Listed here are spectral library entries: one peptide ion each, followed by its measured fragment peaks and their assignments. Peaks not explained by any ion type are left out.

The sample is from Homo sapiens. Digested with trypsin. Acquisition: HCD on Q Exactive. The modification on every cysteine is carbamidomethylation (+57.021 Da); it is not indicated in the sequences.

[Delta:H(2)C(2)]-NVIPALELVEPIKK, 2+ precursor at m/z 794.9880
113.070  3 a1; 129.102  15 y1-H2O; 130.086  2 y1-NH3;
141.065  2 b1; 141.101  2 PA-CO internal; 147.112  3 y1;
169.096  5 PA internal; 183.148  3 IP-CO internal; 185.127  2 AL internal;
211.143  3 IP internal; 212.138  49 a2; 240.133  100 b2;
275.206  2 y2; 282.180  3 IPA internal; 325.221  7 a3;
326.169  2 VEP internal; 339.237  2 PIK internal; 353.216  6 b3;
439.254  2 LVEP internal; 485.341  9 y4; 524.309  3 PALEL internal;
596.374  2 y5-H2O; 614.389  2 y5; 618.878  9 y11++;
623.372  3 PALELV internal; 675.420  3 y12++; 713.456  2 y6;
826.540  3 y7; 955.580  3 y8; 1068.661  3 y9;
1236.749  58 y11; 1349.837  6 y12
Match confidence: high, 85%